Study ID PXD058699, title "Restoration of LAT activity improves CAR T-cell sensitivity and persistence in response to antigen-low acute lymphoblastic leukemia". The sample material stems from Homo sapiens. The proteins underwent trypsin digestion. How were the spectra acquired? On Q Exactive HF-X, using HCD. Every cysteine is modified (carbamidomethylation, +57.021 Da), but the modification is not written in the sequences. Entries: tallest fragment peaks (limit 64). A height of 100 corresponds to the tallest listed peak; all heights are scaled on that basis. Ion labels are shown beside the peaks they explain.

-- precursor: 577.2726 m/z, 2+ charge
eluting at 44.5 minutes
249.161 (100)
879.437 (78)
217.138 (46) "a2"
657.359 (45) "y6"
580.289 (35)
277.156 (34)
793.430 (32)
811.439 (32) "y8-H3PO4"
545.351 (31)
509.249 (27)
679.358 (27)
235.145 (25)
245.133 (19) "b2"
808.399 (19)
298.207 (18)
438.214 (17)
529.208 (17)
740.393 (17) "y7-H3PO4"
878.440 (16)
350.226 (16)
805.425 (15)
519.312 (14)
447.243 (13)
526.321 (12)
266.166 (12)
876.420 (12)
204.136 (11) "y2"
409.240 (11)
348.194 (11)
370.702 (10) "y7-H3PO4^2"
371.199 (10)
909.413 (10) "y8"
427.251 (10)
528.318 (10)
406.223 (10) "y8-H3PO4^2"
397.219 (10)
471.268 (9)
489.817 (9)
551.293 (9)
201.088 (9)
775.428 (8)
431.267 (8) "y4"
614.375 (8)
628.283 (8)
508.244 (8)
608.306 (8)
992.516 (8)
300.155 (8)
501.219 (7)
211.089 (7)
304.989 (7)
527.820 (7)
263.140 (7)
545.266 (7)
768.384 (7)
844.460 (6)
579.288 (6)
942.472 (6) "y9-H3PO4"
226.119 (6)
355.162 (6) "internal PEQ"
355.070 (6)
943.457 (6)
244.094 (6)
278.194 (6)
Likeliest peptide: IMAT(+79.97)PEQVGK (0.99)
Modifications: phosphorylation on T4; Precursor error: +4.9 ppm; Matched intensity: 21%; Bond coverage: 4 of 9; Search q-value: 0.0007; Source protein: X-ray repair cross-complementing protein 6 (XRCC6, P12956); Protein's organism: Homo sapiens; Neutral mass: 1152.531 Da; Residues whose order the peaks leave open: I1-M2, A3-T4, P5-E6, Q7-V8, G9-K10